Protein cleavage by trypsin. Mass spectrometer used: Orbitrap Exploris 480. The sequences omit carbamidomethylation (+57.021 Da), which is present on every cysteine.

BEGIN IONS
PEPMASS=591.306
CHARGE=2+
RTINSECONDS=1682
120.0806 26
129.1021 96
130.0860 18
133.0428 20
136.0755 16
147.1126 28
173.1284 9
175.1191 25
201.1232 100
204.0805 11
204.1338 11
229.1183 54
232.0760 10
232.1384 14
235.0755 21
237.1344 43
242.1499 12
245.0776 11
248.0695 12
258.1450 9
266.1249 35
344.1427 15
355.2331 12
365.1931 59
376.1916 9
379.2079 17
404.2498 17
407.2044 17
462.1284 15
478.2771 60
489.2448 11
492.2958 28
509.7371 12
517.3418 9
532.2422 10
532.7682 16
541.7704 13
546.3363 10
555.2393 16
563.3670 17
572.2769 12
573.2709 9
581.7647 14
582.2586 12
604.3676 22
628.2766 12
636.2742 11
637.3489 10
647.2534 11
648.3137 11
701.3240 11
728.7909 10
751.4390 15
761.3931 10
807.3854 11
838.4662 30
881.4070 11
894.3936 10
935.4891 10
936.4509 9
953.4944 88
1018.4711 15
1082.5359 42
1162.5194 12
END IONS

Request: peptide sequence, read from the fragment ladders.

Since the precursor at m/z 591.306 has charge 2+, its neutral mass is 1180.597 Da.

From a start of water plus a proton (19.018), the y ions read from the C-terminal end:
y1 147.1126: +128.0948 = K
y3 404.2498: +257.1372 = tentatively E + K, or R + T, order unknown
y5 604.3676: +200.1178 = tentatively L/I + S, or T + V, order unknown
y6 751.4390: +147.0714 = F
y7 838.4662: +87.0272 = S
y8 953.4944: +115.0282 = D
y9 1082.5359: +129.0415 = E
Intact peptide (MH+) less the final y ion: 99.07 = V

From the N-terminus, the b series, with one proton (1.007) as its origin:
b2 229.1183: +228.1110 = tentatively D + L/I, or E + V, or M + P, order unknown
b3 344.1427: +115.0244 = D

These steps get as far as VEDSF{200.1178}{257.1372}K, leaving the gaps open.

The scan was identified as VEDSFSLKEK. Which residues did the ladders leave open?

- SL: calculated 200.116, observed 200.1178
- KE: calculated 257.138, observed 257.1372
The whole peptide comes to 1180.598 Da, against 1180.597 measured.

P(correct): 99%
Peak identities:
m/z 147.1126: y1+
m/z 404.2498: y3+
m/z 604.3676: y5+
m/z 751.4390: y6+
m/z 838.4662: y7+
m/z 953.4944: y8+
m/z 1082.5359: y9+
m/z 541.7704: y9++
m/z 229.1183: b2+
m/z 344.1427: b3+
m/z 129.1021: y1-H2O+
m/z 130.0860: y1-NH3+
m/z 258.1450: y2-H2O+
m/z 935.4891: y8-H2O+
m/z 532.7682: y9-H2O++
m/z 1018.4711: b9-NH3+
m/z 509.7371: b9-NH3++
m/z 201.1232: a2+
m/z 245.0776: internal ED
m/z 120.0806: imm(F)